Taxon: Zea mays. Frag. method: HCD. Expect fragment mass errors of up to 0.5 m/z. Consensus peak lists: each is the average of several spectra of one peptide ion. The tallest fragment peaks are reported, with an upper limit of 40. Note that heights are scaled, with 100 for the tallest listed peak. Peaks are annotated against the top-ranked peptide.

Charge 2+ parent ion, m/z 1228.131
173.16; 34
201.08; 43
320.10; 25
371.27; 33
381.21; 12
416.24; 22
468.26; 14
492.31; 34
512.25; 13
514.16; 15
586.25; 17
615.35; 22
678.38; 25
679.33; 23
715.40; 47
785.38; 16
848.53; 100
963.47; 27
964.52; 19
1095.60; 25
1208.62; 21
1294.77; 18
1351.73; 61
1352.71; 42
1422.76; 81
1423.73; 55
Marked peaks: 492.31: y4, 678.38: y6 +GE, 848.53: y8 +GL, 963.47: y9 +D, 1294.77: y12 +SLM, 1351.73: y13 +G, 1422.76: y14 +A, 201.08: b2 +TV, 371.27: b4 +LG, 615.35: b6-H2O, 173.16: a2, 964.52: y9 isotope, 1352.71: y13 isotope, 1423.73: y14 isotope
What it could be:
1) TVLGFDVTSIAGSLMDGLGEFLGR (90%)
Modifications: none
Chemical formula: C109H175N27O35S
Backbone bonds with an ion: 9 of 23
Order not shown by the fragments: T1-V2, L3-G4, F5-I10, S13-M15, G17-L18, G19-E20, F21-R24